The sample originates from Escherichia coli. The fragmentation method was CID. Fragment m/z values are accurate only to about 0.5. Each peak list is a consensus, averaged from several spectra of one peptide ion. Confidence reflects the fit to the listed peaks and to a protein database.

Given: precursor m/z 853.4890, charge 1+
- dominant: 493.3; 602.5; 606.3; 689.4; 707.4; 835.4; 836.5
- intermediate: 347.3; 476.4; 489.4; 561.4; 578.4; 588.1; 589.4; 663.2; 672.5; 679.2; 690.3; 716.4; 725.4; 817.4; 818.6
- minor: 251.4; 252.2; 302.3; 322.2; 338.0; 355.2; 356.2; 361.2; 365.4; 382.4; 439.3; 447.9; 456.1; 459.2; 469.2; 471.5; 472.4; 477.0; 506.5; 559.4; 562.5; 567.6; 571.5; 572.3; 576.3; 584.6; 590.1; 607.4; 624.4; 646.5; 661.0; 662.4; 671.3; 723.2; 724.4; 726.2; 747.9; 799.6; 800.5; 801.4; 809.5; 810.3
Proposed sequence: HNLQITK - 0.99
PTMs: none; Formula: C37H64N12O11; Theoretical neutral mass: 852.4818 Da; Cleavages seen: 6 of 6; Protein match: Glucose-6-phosphate 1-dehydrogenase (zwf, P0AC53); Position in protein: 397-403; Species: Escherichia coli
Fragment matches: 361.2 (y3+) | 489.4 (y4+) | 602.5 (y5+) | 716.4 (y6+) | 493.3 (b4+) | 606.3 (b5+) | 707.4 (b6+) | 689.4 (b6-H2O+) | 578.4 (a5+) | 835.4 (parent-H2O+) | 607.4 (b5+ M+1) | 690.3 (b6-H2O+ M+1)